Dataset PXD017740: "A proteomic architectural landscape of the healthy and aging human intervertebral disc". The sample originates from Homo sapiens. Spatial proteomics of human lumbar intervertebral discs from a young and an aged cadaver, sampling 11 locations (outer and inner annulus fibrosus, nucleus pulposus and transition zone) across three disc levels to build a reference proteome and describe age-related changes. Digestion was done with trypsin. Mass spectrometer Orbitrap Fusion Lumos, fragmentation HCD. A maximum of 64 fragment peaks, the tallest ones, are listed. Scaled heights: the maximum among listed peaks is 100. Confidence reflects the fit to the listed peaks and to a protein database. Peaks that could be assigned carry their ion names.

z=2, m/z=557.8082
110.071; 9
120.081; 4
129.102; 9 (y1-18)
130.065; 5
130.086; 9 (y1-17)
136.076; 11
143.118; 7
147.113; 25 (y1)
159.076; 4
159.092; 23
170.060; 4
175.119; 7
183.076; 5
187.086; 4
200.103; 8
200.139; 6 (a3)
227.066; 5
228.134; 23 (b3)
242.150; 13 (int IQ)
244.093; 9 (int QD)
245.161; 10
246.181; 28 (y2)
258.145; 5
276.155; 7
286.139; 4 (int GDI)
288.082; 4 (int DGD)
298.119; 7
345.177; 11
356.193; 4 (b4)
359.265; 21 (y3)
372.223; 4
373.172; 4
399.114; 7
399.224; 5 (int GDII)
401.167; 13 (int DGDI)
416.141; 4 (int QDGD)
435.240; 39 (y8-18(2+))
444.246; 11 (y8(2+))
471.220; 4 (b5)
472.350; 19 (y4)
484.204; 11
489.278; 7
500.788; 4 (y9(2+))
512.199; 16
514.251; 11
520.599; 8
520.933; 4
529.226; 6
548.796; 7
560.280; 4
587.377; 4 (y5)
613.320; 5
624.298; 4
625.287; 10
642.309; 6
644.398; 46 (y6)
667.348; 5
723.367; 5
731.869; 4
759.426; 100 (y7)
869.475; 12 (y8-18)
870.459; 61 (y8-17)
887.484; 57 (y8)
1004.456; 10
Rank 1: GGIQDGDIIVK
Reliability: 0.99
Theoretical neutral mass: 1113.6030 Da | Precursor error: -1.0 ppm | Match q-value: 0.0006 | Protein's organism: Homo sapiens | Precursor neutral mass: 1113.602 Da | Order taken from the database: none